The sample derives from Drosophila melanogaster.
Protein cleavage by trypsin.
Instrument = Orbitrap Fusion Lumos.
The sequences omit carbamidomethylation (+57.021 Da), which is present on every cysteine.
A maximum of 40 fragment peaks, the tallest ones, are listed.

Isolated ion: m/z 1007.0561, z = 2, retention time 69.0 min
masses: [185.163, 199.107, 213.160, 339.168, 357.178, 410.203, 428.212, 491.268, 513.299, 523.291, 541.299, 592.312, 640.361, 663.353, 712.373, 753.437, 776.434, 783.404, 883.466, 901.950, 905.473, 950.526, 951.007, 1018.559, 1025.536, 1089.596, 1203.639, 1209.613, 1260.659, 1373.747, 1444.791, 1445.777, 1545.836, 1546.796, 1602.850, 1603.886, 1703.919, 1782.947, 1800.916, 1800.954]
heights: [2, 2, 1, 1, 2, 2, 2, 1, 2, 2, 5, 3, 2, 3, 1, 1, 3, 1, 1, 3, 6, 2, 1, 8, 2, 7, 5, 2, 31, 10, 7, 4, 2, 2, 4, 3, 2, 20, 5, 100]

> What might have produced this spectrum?
IVPTGTALGNALELATCLAK
Posterior probability: 99%

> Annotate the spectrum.
491.27 (y4), 592.31 (y5), 663.35 (y6), 776.43 (y7), 905.47 (y8), 1018.56 (y9), 1089.60 (y10), 1203.64 (y11), 1260.66 (y12), 1373.75 (y13), 1444.79 (y14), 1545.84 (y15), 1602.85 (y16), 1703.92 (y17), 1800.95 (y18), 950.53 (y19++), 213.16 (b2), 640.36 (b7), 1782.95 (y18-H2O), 185.16 (a2), 199.11 (int PT), 357.18 (int PTGT), 428.21 (int NALE), 541.30 (int PTGTAL)

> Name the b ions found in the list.
b2 and b7.

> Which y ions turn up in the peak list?
y4, y5, y6, y7, y8, y9, y10, y11, y12, y13, y14, y15, y16, y17, y18 and y19.